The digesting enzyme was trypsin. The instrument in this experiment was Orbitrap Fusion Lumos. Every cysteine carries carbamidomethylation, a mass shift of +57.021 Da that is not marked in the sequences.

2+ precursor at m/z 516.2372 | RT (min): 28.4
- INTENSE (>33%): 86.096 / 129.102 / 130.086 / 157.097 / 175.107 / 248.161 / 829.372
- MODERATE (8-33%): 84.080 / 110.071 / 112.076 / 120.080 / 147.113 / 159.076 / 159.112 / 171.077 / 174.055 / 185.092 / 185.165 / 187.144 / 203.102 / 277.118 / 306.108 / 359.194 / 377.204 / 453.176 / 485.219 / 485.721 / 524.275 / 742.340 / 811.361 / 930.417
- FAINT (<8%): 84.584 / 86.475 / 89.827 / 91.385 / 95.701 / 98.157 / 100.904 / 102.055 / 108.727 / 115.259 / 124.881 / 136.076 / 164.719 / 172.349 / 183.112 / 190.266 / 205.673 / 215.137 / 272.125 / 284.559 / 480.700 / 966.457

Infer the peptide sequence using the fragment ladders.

Precursor: m/z 516.2372; charge: 2+; neutral mass: 1030.460 Da.

The y ladder begins at 19.018 (water plus a proton) and is read from the C-terminus:
y1 147.113: +128.095 = K
y2 248.161: +101.048 = T
y3 377.204: +129.043 = E
y4 524.275: +147.071 = F
y? 742.340: +218.065 = maybe A + M(+15.99), or M + S; order not shown
y? 829.372: +87.032 = S
y? 930.417: +101.045 = T
From: last y ion; to: whole peptide (MH+); difference: 101.05 = T

The steps fix TTS[218.065]FETK, where a mass stands for residues that they leave open.

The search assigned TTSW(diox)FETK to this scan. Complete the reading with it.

The gap of 218.065 is W(diox), calculated 218.069.
Total: 1030.461 Da calculated, 1030.460 Da from the precursor.

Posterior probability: 90%
Fragment annotation: 84.08: Imm-K-NH3, 102.06: Imm-E, 120.08: Imm-F, 129.10: y1-H2O, 130.09: y1-NH3, 147.11: y1, 175.11: a2, 185.09: b2-H2O, 203.10: b2, 248.16: y2, 272.13: b3-H2O, 277.12: internal FE, 306.11: internal SW(diox), 359.19: y3-H2O, 377.20: y3, 453.18: internal SW(diox)F, 524.28: y4, 742.34: y5, 811.36: y6-H2O, 829.37: y6, 930.42: y7